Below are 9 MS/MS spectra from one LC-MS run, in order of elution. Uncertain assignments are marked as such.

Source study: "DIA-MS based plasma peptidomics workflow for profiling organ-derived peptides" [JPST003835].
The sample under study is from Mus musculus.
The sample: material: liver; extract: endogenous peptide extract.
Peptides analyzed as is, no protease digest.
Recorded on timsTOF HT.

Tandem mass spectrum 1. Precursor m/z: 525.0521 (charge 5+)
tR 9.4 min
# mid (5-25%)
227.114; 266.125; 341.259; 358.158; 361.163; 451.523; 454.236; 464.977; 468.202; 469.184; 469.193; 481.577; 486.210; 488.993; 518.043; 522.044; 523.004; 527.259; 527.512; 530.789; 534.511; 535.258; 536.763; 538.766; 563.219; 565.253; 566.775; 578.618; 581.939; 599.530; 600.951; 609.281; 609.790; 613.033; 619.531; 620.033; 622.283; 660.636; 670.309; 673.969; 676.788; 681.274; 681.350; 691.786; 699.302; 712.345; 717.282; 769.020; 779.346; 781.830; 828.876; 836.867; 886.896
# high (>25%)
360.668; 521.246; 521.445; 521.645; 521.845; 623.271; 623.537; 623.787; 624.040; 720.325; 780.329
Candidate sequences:
- KGESQRCPNCGTHYKLVPHQMAH (confidence 90%)
Assignments: precursor-18(5+) at 521.45, precursor-17(5+) at 521.65, y6 at 720.33, precursor-17(5+) M+1 at 521.85, y5 at 623.27, y6(2+) at 360.67, int PHQMA at 565.25, y11(3+) at 454.24, y3 at 358.16, y4 at 486.21, b15-17(2+) at 836.87, y4-18 at 468.20, y4-17 at 469.18, y9(2+) at 530.79, precursor-17(5+) M+2 at 522.04, y2 at 227.11

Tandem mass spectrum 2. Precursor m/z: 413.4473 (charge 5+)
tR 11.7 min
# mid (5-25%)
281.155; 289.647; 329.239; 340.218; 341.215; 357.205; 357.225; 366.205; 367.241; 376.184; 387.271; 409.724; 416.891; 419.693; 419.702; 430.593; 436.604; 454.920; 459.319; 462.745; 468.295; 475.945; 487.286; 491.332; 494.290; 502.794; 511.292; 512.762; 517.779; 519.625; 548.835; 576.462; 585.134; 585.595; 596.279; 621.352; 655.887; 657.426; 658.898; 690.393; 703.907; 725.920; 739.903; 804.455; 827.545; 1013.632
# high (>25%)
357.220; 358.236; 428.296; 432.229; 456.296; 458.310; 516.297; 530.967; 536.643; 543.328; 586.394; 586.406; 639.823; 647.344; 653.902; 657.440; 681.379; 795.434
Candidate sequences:
- RLSVSSQHRGQGIAKALVR (confidence 99%)
Assignments: y4 at 458.31, y6 at 657.44, b12(2+) at 647.34, a4 at 428.30, b4 at 456.30, y5 at 586.41, y15(3+) at 536.64, b5 at 543.33, b3 at 357.23, y8 at 827.55, y3 at 387.27, b9-17(2+) at 517.78, y15(2+) at 804.46

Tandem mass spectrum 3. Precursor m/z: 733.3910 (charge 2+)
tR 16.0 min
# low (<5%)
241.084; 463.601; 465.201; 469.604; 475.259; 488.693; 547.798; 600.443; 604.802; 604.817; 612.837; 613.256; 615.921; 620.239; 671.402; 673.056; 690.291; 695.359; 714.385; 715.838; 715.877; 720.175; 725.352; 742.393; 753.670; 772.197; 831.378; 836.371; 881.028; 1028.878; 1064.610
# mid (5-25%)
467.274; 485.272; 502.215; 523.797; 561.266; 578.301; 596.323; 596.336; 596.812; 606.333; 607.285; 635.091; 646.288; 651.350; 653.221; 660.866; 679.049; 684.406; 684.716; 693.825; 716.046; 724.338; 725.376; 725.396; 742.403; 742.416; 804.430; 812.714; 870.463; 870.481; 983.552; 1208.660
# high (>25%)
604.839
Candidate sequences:
- EQPQLQEKPQLQ (confidence 90%)
Assignments: y10(2+) at 604.84, y10-17(2+) at 596.32, y7 at 870.46, y4 at 485.27, y10 at 1208.66, y8 at 983.55, y6-17 at 725.38, y6 at 742.40, b11-18(2+) at 651.35, b5-18 at 578.30, y5-17 at 596.34, b2-17 at 241.08, b4-18 at 465.20, b7-17 at 836.37, y9-17(2+) at 547.80

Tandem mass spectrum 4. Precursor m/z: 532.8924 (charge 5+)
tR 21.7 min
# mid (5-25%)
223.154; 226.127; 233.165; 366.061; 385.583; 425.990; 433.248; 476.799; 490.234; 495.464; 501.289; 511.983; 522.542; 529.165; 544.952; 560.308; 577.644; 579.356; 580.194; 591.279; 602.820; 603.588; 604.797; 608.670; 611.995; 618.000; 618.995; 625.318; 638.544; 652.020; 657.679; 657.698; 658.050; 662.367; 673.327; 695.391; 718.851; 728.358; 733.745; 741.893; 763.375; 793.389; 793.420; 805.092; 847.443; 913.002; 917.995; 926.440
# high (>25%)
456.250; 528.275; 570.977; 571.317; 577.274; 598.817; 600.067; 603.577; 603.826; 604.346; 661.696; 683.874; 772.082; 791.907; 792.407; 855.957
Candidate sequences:
- HIPDNLFLKTDGRVKYTMNRNK (confidence 90%)
Assignments: b5 at 577.27, y11(2+) at 683.87, y13(3+) at 528.28, y11(3+) at 456.25, y13(2+) at 791.91, y14(2+) at 855.96, y14(3+) at 570.98, y15(3+) at 608.67, y16(3+) at 657.70, y14-17(2+) at 847.44, y7 at 926.44, b6-17 at 673.33, y6 at 763.38, int DNLF at 490.23, y17(3+) at 695.39, a2 at 223.15

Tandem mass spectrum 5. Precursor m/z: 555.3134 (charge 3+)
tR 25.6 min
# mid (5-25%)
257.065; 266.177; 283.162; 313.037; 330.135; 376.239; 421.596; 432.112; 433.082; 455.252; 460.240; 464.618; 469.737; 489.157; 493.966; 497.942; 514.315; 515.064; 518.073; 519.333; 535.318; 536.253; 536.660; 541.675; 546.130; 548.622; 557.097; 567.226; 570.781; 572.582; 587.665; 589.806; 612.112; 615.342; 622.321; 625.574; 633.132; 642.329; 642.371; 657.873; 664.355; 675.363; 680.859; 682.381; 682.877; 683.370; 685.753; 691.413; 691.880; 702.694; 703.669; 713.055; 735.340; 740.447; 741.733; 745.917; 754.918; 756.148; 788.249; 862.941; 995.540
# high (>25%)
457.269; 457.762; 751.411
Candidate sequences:
- (ac)-AGLPVRDPAVDRSLR (confidence 60%)
Assignments: y8(2+) at 457.27, b7 at 751.41, y12-17(2+) M+1 at 682.88, y12-17(2+) at 682.38, y4-17 at 514.32, y4(2+) at 266.18, y11(2+) at 642.37

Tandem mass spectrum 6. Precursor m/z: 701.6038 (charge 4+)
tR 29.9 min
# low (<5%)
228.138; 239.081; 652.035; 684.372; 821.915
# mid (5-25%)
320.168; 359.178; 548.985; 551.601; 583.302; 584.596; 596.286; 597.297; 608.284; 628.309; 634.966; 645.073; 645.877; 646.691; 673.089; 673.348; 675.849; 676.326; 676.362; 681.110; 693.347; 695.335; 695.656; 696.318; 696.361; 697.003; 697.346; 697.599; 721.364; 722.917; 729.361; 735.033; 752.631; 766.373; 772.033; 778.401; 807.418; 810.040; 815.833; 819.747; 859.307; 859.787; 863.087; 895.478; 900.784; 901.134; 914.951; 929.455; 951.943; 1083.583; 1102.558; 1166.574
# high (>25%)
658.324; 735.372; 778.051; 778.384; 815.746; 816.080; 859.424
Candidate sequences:
- NIMIEPQSTRKAQDFHWLTRSNM (confidence 90%)
Assignments: y21(3+) at 859.42, y20(3+) M+1 at 816.08, y20(3+) at 815.75, y19(3+) M+1 at 778.38, y19(3+) at 778.05, b3 at 359.18, y6 at 721.36, precursor-17(4+) M+1 at 697.60, precursor-17(4+) at 697.35, y9(2+) at 596.29, b5-18 at 583.30, y19(2+) at 1166.57, y18(3+) at 735.03, y14(3+) at 597.30, y22(4+) at 673.09, b12-18(2+) at 676.36, y5 at 608.28, b19(3+) at 766.37, b2 at 228.14

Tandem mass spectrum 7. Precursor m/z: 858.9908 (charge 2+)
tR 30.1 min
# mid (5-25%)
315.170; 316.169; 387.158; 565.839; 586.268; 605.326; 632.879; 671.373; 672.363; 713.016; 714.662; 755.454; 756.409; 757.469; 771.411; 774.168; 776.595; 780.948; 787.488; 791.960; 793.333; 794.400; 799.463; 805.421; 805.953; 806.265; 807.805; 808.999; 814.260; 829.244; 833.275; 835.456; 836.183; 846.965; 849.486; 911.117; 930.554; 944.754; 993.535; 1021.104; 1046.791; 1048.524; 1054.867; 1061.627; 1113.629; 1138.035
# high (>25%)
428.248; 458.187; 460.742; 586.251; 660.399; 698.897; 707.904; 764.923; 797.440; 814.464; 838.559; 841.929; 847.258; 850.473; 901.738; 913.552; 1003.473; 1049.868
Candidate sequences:
- SQVIKDKLFNQINVA (confidence 99%)
Assignments: b14(2+) at 814.46, b13(2+) at 764.92, precursor-17(2+) at 850.47, b12(2+) at 707.90, b12-18(2+) at 698.90, b4 at 428.25, b13-17(2+) at 756.41, y7 at 805.42, b3 at 315.17, b14-17(2+) at 805.95, b6 at 671.37, b7 at 799.46

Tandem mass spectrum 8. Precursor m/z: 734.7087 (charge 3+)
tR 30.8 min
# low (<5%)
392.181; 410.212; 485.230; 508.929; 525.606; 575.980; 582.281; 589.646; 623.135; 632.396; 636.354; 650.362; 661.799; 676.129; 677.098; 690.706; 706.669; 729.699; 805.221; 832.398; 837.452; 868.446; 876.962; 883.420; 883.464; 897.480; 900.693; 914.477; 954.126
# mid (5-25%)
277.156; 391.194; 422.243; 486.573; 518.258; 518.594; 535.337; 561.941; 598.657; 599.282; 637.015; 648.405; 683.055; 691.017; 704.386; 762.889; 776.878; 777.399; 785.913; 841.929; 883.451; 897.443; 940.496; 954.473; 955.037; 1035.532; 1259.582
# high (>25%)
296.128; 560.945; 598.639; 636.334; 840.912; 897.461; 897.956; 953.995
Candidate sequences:
- SHLQDNIQHADPPVQILYN (confidence 90%)
Assignments: b15(2+) at 840.91, b17(2+) at 954.00, y2 at 296.13, b14(2+) at 776.88, b11 at 1259.58, b18(2+) at 1035.53, int PPVQ at 422.24, b16(2+) at 897.44, y5 at 650.36, y3-17 at 392.18, b15-17(2+) at 832.40

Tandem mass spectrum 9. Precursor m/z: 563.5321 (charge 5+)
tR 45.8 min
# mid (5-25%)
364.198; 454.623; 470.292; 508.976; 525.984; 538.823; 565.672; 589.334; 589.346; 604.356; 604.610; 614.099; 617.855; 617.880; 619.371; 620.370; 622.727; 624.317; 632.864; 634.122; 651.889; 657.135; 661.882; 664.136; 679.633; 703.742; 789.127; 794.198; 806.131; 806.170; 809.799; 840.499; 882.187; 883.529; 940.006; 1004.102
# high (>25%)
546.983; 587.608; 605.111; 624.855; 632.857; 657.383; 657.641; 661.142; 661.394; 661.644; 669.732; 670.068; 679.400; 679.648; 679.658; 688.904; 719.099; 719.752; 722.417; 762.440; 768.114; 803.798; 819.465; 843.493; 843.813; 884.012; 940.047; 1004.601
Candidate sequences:
- TALNLFFKLKNFKTAATFARRLLE (confidence 90%)
Assignments: y11(2+) at 624.86, y16(2+) at 940.05, y12(2+) at 688.90, y21(3+) at 843.49, y17(3+) M+1 at 670.07, y17(2+) M+1 at 1004.60, y14(2+) at 819.47, y17(3+) at 669.73, y13(2+) at 762.44, y9(2+) at 538.82, y17(2+) at 1004.10, y15(3+) at 589.35